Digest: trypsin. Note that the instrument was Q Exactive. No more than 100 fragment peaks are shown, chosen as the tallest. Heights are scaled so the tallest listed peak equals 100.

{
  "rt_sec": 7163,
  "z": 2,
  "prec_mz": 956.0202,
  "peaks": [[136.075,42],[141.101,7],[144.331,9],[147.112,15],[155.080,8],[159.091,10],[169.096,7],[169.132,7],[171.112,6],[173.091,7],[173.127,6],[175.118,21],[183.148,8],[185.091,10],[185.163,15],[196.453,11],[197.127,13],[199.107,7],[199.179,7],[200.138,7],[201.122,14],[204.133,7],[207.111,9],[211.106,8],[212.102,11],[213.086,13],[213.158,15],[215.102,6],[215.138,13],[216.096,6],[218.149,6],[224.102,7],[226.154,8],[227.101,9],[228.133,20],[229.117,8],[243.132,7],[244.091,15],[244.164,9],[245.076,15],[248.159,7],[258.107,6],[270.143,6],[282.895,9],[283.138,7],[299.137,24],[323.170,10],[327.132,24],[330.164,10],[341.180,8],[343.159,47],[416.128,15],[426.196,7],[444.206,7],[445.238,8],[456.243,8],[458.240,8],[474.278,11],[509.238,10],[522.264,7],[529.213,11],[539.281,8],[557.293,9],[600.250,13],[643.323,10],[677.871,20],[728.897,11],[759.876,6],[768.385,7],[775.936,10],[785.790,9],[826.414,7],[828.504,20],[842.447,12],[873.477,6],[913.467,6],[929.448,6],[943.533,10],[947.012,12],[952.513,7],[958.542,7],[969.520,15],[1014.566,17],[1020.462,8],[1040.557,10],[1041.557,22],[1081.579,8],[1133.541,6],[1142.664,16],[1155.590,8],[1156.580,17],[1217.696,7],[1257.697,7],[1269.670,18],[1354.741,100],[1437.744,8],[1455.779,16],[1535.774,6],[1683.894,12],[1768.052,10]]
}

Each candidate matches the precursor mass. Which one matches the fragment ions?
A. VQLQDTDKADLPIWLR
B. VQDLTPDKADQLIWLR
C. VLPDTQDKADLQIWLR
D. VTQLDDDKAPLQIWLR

Option B. A count of matched b and y ions gives 6 for A, 17 for B, 9 for C and 8 for D.

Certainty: 99%
Fragment ions: {"175.118": "y1+", "474.278": "y3+", "828.504": "y6+", "943.533": "y7+", "1014.566": "y8+", "1142.664": "y9+", "1257.697": "y10+", "1354.741": "y11+", "677.871": "y11++", "1455.779": "y12+", "1683.894": "y14+", "842.447": "y14++", "228.133": "b2+", "343.159": "b3+", "456.243": "b4+", "557.293": "b5+", "1437.744": "b13+", "775.936": "y13-H2O++", "211.106": "b2-NH3+", "539.281": "b5-H2O+", "200.138": "a2+", "947.012": "precursor-H2O++", "330.164": "int. DLT", "341.180": "int. PDK", "159.091": "immonium W"}